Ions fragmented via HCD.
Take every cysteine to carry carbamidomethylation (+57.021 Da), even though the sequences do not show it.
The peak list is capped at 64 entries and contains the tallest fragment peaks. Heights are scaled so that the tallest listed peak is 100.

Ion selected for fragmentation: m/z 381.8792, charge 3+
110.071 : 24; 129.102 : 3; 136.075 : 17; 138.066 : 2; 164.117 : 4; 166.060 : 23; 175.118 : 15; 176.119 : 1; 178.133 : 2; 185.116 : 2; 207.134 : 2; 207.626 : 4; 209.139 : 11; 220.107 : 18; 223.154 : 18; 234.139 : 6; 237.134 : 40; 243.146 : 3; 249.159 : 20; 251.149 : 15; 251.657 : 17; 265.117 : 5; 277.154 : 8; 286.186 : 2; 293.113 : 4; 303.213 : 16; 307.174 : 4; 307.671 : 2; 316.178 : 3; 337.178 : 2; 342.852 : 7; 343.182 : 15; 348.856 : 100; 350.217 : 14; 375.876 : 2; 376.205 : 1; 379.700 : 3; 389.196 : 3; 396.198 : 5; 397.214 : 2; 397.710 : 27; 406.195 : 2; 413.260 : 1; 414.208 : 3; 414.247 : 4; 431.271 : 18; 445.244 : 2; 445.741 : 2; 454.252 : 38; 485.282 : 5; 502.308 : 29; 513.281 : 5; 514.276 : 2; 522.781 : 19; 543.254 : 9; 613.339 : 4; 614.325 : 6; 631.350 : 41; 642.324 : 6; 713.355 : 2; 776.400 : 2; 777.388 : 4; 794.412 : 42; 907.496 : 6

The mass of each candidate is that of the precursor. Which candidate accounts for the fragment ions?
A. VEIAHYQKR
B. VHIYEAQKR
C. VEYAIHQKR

Answer: B, VHIYEAQKR.

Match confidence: confident
Peak assignments: y8^3 348.856; y6 794.412; y5 631.350; b2 237.134; y7^2 454.252; y4 502.308; y6^2 397.710; imm. H 110.071; int(IY-CO) 249.159; y8^2 522.781; int(HI-CO) 223.154; y3 431.271; y4^2 251.657; imm. Y 136.075; y2 303.213; y1 175.118; int(HI) 251.149; b3 350.217; a2 209.139; int(HIYE) 543.254; int(IY) 277.154; b5 642.324; y7 907.496; y5-NH3 614.325; y4-NH3 485.282; b4 513.281; int(YE-CO) 265.117; y3-NH3^2 207.626; y3-NH3 414.247; y5-H2O 613.339; y5-H2O^2 307.174; y6-NH3 777.388; int(YE) 293.113; y4-NH3^2 243.146; y5^2 316.178; y6-NH3^2 389.196; y2-NH3 286.186; y6-H2O 776.400; int(IYE) 406.195; y7-NH3^2 445.741; p-H2O^3 375.876; y7-H2O^2 445.244; b6 713.355; p-NH3^3 376.205; y3-H2O 413.260; y1 isotope 176.119